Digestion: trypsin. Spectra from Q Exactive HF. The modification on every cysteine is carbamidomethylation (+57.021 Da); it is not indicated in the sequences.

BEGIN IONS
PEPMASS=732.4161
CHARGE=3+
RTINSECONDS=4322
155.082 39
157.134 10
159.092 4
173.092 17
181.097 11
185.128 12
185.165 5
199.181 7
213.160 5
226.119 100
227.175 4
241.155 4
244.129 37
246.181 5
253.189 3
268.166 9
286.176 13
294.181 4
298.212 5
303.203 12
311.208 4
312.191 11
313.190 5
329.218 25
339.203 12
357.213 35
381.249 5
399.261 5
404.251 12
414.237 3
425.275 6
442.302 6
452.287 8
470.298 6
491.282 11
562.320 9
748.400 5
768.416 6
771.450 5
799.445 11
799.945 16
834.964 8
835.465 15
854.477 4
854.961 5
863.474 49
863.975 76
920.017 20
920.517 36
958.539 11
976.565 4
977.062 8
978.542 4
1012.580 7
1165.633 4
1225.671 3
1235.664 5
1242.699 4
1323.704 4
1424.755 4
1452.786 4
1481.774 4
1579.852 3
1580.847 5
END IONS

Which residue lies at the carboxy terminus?
Lysine [K].

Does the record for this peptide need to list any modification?
No, nothing to report.

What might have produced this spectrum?
#1 ATALLGAGANLQRPLWASTGVK | 99%

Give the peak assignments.
155.082 b2-H2O | 157.134 int AL-CO | 159.092 Imm-W | 173.092 b2 | 185.128 int AL | 199.181 int LL-CO | 226.119 b3-H2O | 227.175 int LL | 244.129 b3 | 246.181 y2 | 286.176 y3-NH3 | 298.212 int ALL | 303.203 y3 | 329.218 a4 | 339.203 b4-H2O | 357.213 b4 | 399.261 int TALL | 404.251 y4 | 442.302 a5 | 452.287 b5-H2O | 470.298 b5 | 491.282 y5 | 562.320 y6 | 748.400 y7 | 799.445 y15^2+ | 799.945 y15^2+ isotope | 834.964 y16^2+ | 835.465 y16^2+ isotope | 854.477 y17-H2O^2+ | 854.961 y17-NH3^2+ | 863.474 y17^2+ | 863.975 y17^2+ isotope | 920.017 y18^2+ | 920.517 y18^2+ isotope | 958.539 y9 | 976.565 y19^2+ | 977.062 y19^2+ isotope | 1225.671 y11-NH3 | 1242.699 y11 | 1452.786 y13-NH3 | 1580.847 y15-NH3

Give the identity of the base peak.
The peak at m/z 226.119 is assigned to b3-H2O, which represents the first 3 residues (ATA), charge 1+ after loss of water.